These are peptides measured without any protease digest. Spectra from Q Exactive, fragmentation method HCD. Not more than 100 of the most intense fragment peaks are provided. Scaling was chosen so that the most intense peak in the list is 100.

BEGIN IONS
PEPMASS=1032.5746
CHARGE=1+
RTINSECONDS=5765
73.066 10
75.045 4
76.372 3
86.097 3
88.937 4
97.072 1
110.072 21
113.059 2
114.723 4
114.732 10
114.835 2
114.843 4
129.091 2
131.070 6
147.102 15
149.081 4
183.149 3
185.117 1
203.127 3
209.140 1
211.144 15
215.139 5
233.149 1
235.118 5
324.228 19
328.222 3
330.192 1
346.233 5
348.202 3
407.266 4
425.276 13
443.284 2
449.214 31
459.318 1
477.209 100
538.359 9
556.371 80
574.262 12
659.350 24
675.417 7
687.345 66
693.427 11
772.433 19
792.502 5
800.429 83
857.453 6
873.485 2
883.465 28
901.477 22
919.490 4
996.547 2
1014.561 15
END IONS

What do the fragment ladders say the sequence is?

Since the precursor at m/z 1032.5746 has charge 1+, its neutral mass is 1031.567 Da.

Starting from water plus a proton (19.018), the y series reads from the C-terminus:
y2 233.149: +214.131 = a gap consistent with L/I + T
y3 346.233: +113.084 = L/I
y4 459.318: +113.085 = L/I
y5 556.371: +97.053 = P
y6 693.427: +137.056 = H
y7 792.502: +99.075 = V
Gap between the last y ion and the whole peptide (MH+): 240.07 = a gap consistent with C + H

From a start of one proton (1.007), the b ions read from the N-terminal end:
b? 477.209: +476.202 = an open gap
b? 574.262: +97.053 = P
b? 687.345: +113.083 = L/I
b? 800.429: +113.084 = L/I
b? 901.477: +101.048 = T
Subtracting water and the last b ion from MH+: 113.09 = L/I

That gives (240.07 Da)VHPLLTL; these steps do not settle the rest. Mass does not tell L from I, so L stands for either.

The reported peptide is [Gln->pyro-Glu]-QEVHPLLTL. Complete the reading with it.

240.07: [Gln->pyro-Glu]-QE, 240.075 by calculation
Its calculated mass is 1031.565 Da, and the precursor gives 1031.567.

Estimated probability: 99%
Marked peaks: 86.10 -> Imm-L/I; 110.07 -> Imm-H; 183.15 -> int. PL-CO; 211.14 -> int. PL; 215.14 -> y_2-H2O; 233.15 -> y_2; 235.12 -> int. HP; 324.23 -> int. PLL; 328.22 -> y_3-H2O; 346.23 -> y_3; 348.20 -> int. HPL; 425.28 -> int. PLLT; 449.21 -> a_4; 459.32 -> y_4; 477.21 -> b_4; 538.36 -> y_5-H2O; 556.37 -> y_5; 574.26 -> b_5; 659.35 -> a_6; 675.42 -> y_6-H2O; 687.35 -> b_6; 693.43 -> y_6; 772.43 -> a_7; 792.50 -> y_7; 800.43 -> b_7; 873.49 -> a_8; 883.47 -> b_8-H2O; 901.48 -> b_8; 1014.56 -> precursor-H2O